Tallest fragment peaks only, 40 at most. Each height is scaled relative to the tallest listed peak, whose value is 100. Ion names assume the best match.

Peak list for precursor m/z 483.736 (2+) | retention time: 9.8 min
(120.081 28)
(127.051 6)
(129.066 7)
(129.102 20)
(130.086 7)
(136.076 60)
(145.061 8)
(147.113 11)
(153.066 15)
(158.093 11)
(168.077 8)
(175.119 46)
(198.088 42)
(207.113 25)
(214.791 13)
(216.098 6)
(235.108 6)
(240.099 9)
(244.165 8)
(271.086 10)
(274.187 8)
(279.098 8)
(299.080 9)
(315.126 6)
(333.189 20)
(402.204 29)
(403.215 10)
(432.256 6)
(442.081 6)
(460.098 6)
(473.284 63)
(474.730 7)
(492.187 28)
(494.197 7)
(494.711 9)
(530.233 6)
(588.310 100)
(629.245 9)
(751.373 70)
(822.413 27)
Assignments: 175.12 -> y1 +R, 274.19 -> y2 +V, 473.28 -> y4 +AQ, 588.31 -> y5 +D, 751.37 -> y6 +Y, 822.41 -> y7 +A, 145.06 -> b2 +GS, 216.10 -> b3 +A, 158.09 -> y1-NH3, 127.05 -> b2-H2O, 198.09 -> b3-H2O, 474.73 -> precursor-H2O++, 207.11 -> internal-AY-CO, 235.11 -> internal-AY, 279.10 -> internal-YD, 136.08 -> Imm-Y
Proposed sequence: GSAYDAQVR - 99%
PTMs: none; Chemical formula: C40H63N13O15; Monoisotopic mass: 965.4567 Da; Share of listed intensity explained: 63%; Backbone bonds with an ion: 6 of 8; Order taken from the database: G1-S2, A6-Q7

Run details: The digest was prepared with trypsin. Fragmentation was carried out by HCD, with Q Exactive HF as the instrument.